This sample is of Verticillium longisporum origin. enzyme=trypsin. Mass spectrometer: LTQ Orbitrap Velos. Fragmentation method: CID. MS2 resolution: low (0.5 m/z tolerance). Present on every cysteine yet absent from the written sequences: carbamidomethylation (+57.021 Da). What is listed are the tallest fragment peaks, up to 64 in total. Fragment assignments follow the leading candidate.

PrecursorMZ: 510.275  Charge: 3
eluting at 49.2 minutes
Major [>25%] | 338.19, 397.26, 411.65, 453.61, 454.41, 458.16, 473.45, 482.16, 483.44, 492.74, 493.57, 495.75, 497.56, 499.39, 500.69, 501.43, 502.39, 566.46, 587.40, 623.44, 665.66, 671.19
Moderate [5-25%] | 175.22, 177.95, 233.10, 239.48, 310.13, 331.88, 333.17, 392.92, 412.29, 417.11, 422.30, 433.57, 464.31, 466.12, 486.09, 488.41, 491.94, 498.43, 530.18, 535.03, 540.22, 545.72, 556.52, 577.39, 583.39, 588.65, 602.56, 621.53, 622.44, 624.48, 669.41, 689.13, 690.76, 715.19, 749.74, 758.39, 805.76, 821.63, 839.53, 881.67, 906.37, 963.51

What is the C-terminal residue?
R (arginine).

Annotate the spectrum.
- 175.22: y1
- 338.19: y2
- 566.46: y4
- 623.44: y5
- 839.53: y7
- 805.76: b8
- 963.51: b10
- 482.16: b10++
- 624.48: y5 isotope

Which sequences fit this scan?
GLHIGIVDTGIDYR, 99%